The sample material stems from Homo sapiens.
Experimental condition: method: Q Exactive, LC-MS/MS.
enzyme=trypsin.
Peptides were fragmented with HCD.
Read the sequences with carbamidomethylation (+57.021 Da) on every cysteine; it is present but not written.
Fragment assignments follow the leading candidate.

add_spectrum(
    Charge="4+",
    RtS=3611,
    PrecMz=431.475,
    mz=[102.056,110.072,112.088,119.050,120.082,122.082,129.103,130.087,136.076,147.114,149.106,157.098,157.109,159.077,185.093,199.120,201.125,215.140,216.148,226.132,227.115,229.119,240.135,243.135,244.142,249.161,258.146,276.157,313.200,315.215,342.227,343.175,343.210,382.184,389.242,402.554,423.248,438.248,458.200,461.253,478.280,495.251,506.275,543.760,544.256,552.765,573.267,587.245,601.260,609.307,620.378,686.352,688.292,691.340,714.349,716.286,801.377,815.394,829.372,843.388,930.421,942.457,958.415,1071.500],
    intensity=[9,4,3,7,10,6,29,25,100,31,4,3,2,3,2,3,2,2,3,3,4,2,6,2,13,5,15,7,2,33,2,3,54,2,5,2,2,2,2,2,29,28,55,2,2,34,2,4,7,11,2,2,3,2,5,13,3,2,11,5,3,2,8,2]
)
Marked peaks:
147.114 y1 +K
276.157 y2 +E
389.242 y3 +L
495.251 y8++
552.765 y9++ +D
609.307 y10++ +I
244.142 b2 +RS
343.210 b3 +V
506.275 b4 +Y
129.103 y1-H2O
130.087 y1-NH3
258.146 y2-H2O
543.760 y9-H2O++
544.256 y9-NH3++
226.132 b2-H2O
227.115 b2-NH3
216.148 a2
315.215 a3
478.280 a4
201.125 internal ID-CO
215.140 internal EL-CO
229.119 internal ID
243.135 internal EL
343.175 internal DAR
458.200 internal DARD
102.056 immonium E
112.088 immonium R-NH3
136.076 immonium Y
Leading candidate: RSVYIDARDEELEK
How sure: 0.99
Mods: none | Formula: C73H119N21O27 | Theoretical neutral mass: 1721.8584 Da | Matched intensity: 78% | Protein: Zinc finger CCCH domain-containing protein 15 (ZC3H15, Q8WU90) | Protein positions: 134-147 | Protein's organism: Homo sapiens | Observed mass: 1721.871 Da | Residues the ladder does not order: R1-S2, A7-E11